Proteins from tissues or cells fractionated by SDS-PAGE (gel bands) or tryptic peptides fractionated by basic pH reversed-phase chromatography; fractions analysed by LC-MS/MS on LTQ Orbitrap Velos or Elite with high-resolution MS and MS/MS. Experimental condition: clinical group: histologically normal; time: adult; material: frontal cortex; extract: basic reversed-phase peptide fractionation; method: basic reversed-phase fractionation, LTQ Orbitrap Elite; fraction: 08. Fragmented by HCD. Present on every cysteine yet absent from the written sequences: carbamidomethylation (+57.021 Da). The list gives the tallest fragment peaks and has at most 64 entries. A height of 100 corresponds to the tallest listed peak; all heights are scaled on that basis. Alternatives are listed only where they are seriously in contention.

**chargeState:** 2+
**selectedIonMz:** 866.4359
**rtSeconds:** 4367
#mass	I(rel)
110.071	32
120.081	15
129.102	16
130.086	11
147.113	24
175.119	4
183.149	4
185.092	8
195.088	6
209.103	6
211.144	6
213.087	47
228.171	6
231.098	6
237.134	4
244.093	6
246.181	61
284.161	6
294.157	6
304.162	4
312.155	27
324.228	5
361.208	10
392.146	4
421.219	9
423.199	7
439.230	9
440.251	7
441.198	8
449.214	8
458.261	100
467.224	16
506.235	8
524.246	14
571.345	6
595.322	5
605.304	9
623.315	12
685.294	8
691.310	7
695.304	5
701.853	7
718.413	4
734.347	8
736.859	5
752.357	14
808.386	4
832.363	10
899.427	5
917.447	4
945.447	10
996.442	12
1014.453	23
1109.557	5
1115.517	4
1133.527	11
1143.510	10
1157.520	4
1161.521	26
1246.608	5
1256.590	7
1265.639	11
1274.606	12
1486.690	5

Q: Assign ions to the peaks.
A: {"y1": 147.11, "y2": 246.18, "y3": 361.21, "y4": 458.26, "y5": 571.35, "y6": 718.41, "y9": 1109.56, "y11": 1265.64, "y12^2+": 701.85, "b2": 231.10, "b4": 467.22, "b5": 524.25, "b6": 623.32, "b7": 752.36, "b8": 899.43, "b9": 1014.45, "b10": 1161.52, "b11": 1274.61, "b13": 1486.69, "y1-H2O": 129.10, "y1-NH3": 130.09, "y2-H2O": 228.17, "y4-H2O": 440.25, "b2-H2O": 213.09, "b3-H2O": 312.16, "b4-H2O": 449.21, "b5-H2O": 506.24, "b6-H2O": 605.30, "b7-H2O": 734.35, "b9-H2O": 996.44, "b10-H2O": 1143.51, "b11-H2O": 1256.59, "a4": 439.23, "a6": 595.32, "a10": 1133.53, "a11": 1246.61, "int. IP-CO": 183.15, "int. HG": 195.09, "int. IP": 211.14, "int. VH": 237.13, "int. VHG": 294.16, "int. EFD": 392.15, "int. HGVE": 423.20, "H immonium": 110.07, "F immonium": 120.08}

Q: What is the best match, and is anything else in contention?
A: {"ETVHGVEFDFIPDVK": "confident, 99%"}

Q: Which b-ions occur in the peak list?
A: b2, b4, b5, b6, b7, b8, b9, b10, b11 and b13.

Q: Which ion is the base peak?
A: At m/z 458.261: y4, corresponding to the last 4 residues (PDVK), charge 1+.